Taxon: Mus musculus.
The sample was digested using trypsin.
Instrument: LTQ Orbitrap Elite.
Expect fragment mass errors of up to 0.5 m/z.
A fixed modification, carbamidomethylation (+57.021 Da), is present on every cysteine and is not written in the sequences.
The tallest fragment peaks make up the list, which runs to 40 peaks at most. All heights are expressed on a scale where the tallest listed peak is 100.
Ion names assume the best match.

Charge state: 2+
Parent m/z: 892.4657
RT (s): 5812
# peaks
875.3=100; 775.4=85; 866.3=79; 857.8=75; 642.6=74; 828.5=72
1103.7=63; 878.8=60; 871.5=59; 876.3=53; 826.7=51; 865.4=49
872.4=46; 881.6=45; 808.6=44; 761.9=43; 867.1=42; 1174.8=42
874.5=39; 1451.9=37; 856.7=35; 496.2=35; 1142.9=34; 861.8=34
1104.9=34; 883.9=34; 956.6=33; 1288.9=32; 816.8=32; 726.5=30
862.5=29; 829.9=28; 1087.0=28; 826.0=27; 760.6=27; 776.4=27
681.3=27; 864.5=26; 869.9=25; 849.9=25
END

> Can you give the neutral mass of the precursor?
(m/z − 1.00728) × 2 = 1782.917 Da.

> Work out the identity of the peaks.
496.2 -> y(5); 642.6 -> b(6); 681.3 -> y(7); 726.5 -> b(13)^2; 826.0 -> b(16)^2; 828.5 -> y(8); 883.9 -> p-H2O^2; 956.6 -> b(9); 1103.7 -> b(10); 1104.9 -> b(10) iso1; 1142.9 -> y(11); 1174.8 -> b(11); 1288.9 -> b(12); 1451.9 -> b(13)

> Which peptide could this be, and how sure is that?
SSLKLLSNLFANYAGAD
Assignment confidence: 99%

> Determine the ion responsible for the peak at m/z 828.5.
m/z 828.5 is identified as y(8), representing the last 8 residues (FANYAGAD), charge 1+.